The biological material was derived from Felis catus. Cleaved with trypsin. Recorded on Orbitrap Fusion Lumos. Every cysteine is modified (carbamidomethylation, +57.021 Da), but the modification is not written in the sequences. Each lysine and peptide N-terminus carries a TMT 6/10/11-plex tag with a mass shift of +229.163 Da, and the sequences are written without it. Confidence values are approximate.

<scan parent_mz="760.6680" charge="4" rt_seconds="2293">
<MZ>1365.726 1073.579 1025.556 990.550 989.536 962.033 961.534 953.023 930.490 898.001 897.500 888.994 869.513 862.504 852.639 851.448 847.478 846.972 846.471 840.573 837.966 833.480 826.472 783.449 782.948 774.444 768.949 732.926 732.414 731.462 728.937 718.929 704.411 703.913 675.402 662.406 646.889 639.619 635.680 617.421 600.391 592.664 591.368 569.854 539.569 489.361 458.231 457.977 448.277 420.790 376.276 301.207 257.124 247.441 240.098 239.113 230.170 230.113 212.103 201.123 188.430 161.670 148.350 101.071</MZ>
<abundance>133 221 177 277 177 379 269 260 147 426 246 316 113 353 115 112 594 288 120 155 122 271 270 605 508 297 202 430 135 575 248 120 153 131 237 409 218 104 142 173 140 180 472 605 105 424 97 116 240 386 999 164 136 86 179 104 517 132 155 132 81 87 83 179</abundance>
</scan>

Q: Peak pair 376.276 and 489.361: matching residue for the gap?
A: A residue mass of 113.084, that of leucine or isoleucine (L/I), matches the observed gap of 113.085.

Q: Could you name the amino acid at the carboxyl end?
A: Lysine (K).

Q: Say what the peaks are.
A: y1 376.276, y2 489.361, y3 617.421, y4 731.462, y5 862.504, b4 840.573, b4^2+ 420.790, b8^2+ 569.854, b10^2+ 646.889, b11^2+ 675.402, b12^2+ 703.913, b14^2+ 782.948, b15^2+ 846.972, b16^2+ 897.500, b17^2+ 961.534, b18^2+ 1025.556, y3-NH3 600.391, b15-H2O^2+ 837.966, b16-NH3^2+ 888.994, b17-NH3^2+ 953.023, int. GGP 212.103, int. TQ 230.113, int. QQ 257.124, immonium Q 101.071, tag ion 230.170, b12^2+ iso1 704.411, b14^2+ iso1 783.449, b16^2+ iso1 898.001, b17^2+ iso1 962.033

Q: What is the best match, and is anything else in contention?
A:
* GPVKPSGGPGGGGTQTQQQMNQLK, probability 99%

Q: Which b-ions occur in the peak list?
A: b4, b8, b10, b11, b12, b14, b15, b16, b17 and b18.

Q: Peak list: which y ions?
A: y1, y2, y3, y4 and y5.